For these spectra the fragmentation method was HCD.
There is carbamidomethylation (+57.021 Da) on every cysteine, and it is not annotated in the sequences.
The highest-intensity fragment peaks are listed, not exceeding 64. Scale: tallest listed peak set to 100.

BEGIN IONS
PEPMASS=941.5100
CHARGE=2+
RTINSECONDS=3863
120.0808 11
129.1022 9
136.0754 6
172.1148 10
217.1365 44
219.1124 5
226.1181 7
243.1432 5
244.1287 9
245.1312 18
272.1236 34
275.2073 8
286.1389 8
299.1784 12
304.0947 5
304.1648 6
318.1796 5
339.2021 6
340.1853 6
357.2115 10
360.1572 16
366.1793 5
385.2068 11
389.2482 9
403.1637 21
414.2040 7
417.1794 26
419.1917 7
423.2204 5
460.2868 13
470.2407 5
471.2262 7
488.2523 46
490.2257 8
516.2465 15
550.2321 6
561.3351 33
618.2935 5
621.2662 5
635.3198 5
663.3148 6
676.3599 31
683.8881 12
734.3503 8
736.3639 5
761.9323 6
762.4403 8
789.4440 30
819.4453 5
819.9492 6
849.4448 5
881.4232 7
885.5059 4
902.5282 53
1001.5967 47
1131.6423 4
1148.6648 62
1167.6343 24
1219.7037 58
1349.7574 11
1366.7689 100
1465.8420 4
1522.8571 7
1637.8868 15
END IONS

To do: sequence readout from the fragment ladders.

The precursor is at m/z 941.5100, its charge is 2+, and its neutral mass is 1881.005 Da.

y fragments, read from the C-terminus, starting with one water and one proton (19.018):
y2 275.2073: +256.1895 = possibly K + K
y3 389.2482: +114.0409 = N
y4 460.2868: +71.0386 = A
y5 561.3351: +101.0483 = T
y6 676.3599: +115.0248 = D
y7 789.4440: +113.0841 = L/I
y8 902.5282: +113.0842 = L/I
y9 1001.5967: +99.0685 = V
y10 1148.6648: +147.0681 = F
y11 1219.7037: +71.0389 = A
y12 1366.7689: +147.0652 = F
y13 1465.8420: +99.0731 = V
y14 1522.8571: +57.0151 = G
y15 1637.8868: +115.0297 = D
Final y -> MH+: 244.13 = a gap that fits F + P, or L/I + M (order open)

The b series is read from the N-terminus and starts from a proton (1.007):
b2 245.1312: +244.1239 = a gap that fits F + P, or L/I + M (order open)
b3 360.1572: +115.0260 = D
b4 417.1794: +57.0222 = G
b5 516.2465: +99.0671 = V
b6 663.3148: +147.0683 = F
b7 734.3503: +71.0355 = A
b8 881.4232: +147.0729 = F

Reading, N- to C-terminus: <244.1239>DGVFAFVLLDTAN<256.1895> (unresolved stretches are given as masses). Leu and Ile weigh the same, so both are written L.

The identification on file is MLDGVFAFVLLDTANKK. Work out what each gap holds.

244.1239: ML, 244.125 by calculation
256.1895: KK, 256.190 by calculation
The peptide's calculated mass is 1881.007 Da.

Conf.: confident, 99%
Fragment ions: 275.2073 = y2; 389.2482 = y3; 460.2868 = y4; 561.3351 = y5; 676.3599 = y6; 789.4440 = y7; 902.5282 = y8; 1001.5967 = y9; 1148.6648 = y10; 1219.7037 = y11; 1366.7689 = y12; 683.8881 = y12++; 1465.8420 = y13; 1522.8571 = y14; 761.9323 = y14++; 1637.8868 = y15; 819.4453 = y15++; 245.1312 = b2; 360.1572 = b3; 417.1794 = b4; 516.2465 = b5; 663.3148 = b6; 734.3503 = b7; 881.4232 = b8; 129.1022 = y1-H2O; 885.5059 = y8-NH3; 1131.6423 = y10-NH3; 217.1365 = a2; 488.2523 = a5; 635.3198 = a6; 219.1124 = int(FA); 243.1432 = int(NK); 272.1236 = int(DGV); 286.1389 = int(LDG); 304.1648 = int(GVF); 318.1796 = int(VFA); 366.1793 = int(FAF); 385.2068 = int(LDGV); 419.1917 = int(DGVF); 120.0808 = imm. F; 762.4403 = y14++ iso1; 819.9492 = y15++ iso1